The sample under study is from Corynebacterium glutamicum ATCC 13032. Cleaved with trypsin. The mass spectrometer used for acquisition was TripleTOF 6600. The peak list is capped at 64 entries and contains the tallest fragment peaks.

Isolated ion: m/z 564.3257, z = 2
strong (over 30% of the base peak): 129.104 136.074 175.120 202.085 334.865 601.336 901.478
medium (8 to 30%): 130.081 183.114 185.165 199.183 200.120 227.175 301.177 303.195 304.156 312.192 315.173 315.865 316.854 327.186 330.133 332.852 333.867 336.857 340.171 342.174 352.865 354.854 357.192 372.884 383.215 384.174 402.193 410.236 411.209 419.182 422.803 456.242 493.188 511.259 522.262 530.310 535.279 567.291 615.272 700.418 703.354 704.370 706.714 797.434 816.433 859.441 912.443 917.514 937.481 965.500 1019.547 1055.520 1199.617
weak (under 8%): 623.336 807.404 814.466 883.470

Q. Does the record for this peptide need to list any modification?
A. No, there is none to report.

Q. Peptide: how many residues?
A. Number of residues: 11.

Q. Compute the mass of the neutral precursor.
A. 1126.637 Da; that is (m/z − 1.00728) times 2.

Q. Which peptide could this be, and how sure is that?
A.
  LLSNVAGVAQR (0.90)

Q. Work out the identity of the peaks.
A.
- 175.12: y1
- 199.18: a2
- 227.18: b2
- 301.18: y6++
- 357.19: y3-NH3
- 410.24: b4-H2O
- 530.31: y5
- 601.34: y6
- 700.42: y7
- 797.43: y8-NH3
- 814.47: y8
- 883.47: y9-H2O
- 901.48: y9

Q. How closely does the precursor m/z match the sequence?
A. Calculated m/z 564.3302 implies an error of -8.0 ppm.

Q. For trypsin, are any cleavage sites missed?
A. No site was missed.

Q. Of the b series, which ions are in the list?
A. b2.